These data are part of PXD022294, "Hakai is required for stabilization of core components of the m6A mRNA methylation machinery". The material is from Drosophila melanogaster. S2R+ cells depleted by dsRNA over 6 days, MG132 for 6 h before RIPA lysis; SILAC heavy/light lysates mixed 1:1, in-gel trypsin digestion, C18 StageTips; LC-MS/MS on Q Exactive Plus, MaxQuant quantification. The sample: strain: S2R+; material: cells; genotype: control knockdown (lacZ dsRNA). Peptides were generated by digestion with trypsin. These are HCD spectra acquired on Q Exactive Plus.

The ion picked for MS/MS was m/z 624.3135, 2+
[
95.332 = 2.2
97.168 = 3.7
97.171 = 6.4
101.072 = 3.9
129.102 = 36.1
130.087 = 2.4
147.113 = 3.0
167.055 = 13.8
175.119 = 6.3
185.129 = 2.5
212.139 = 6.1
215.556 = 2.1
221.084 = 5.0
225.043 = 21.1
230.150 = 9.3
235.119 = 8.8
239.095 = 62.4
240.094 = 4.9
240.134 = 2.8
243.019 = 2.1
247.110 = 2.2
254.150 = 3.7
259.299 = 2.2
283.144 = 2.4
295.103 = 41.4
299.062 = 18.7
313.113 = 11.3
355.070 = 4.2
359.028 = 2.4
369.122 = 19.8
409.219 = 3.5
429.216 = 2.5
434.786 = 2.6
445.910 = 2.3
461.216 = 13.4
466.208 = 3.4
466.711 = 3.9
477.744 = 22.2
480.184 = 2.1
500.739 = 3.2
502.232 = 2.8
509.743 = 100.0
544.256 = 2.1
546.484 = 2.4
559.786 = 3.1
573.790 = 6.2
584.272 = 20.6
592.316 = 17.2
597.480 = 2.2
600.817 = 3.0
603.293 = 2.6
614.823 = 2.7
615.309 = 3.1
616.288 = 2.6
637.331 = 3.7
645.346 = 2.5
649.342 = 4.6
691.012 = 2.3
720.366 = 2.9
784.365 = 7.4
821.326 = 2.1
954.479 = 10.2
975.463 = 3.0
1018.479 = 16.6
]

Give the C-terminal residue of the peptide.
Arginine (R).

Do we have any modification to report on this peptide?
Modified: yes (oxidation on M5).

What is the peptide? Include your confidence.
TKPHM(+15.99)VESFR - firm

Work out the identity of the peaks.
175.119 y1 +R
409.219 y3 +SF
637.331 y5 +VE
784.365 y6 +M(+15.99)
461.216 y7²⁺ +H
1018.479 y8 +P
509.743 y8²⁺
573.790 y9²⁺ +K
230.150 b2 +TK
720.366 y6-CH4SO
429.216 y7-CH4SO²⁺
954.479 y8-CH4SO
477.744 y8-CH4SO²⁺
500.739 y8-H2O²⁺
212.139 b2-H2O
592.316 parent-CH4SO²⁺
615.309 parent-H2O²⁺

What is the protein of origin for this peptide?
Secretory 24AB, isoform A (Sec24AB, A1Z813), residues 803 to 812 (other genes whose proteins hold it: 1).